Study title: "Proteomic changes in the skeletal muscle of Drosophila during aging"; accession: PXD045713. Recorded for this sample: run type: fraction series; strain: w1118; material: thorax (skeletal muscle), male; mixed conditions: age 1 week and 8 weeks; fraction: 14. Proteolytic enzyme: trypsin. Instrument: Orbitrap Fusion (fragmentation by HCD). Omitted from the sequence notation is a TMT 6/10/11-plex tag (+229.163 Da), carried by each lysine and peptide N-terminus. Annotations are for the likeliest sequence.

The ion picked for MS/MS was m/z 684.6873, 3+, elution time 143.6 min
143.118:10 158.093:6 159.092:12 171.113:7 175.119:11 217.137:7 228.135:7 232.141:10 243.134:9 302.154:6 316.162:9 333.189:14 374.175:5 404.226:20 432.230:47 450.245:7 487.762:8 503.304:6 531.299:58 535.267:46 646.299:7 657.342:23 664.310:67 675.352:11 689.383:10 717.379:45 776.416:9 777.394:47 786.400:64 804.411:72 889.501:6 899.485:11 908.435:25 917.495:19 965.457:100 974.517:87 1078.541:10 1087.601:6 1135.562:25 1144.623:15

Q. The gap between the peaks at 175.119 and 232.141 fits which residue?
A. A residue mass of 57.021, that of glycine (G), matches the observed gap of 57.022.

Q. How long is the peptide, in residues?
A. Number of residues: 17.

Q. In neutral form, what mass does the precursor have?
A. Result 2051.040 Da; calc: (m/z − 1.00728) × 3.

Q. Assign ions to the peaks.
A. y9 965.457, b7 974.517, b5 804.411, y6 664.310, b5-18 786.400, b3 531.299, b2 432.230, y7 777.394, y5 535.267, b4 717.379, y8 908.435, y11 1135.562, y4 404.226, b6 917.495, b9 1144.623, y3 333.189, W immonium 159.092, y1 175.119, b6-18 899.485, a4 689.383, y10 1078.541, internal-LG-28 143.118, y2 232.141, internal-IE 243.134, y3-17 316.162, a5 776.416, internal-GIG 228.135, y6-18 646.299, internal-LG 171.113, a6 889.501, b8 1087.601, y1-17 158.093, a3 503.304, internal-IGM 302.154, internal-MIE 374.175

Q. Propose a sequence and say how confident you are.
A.
1. SDVWSLGIGMIEMATGR	99%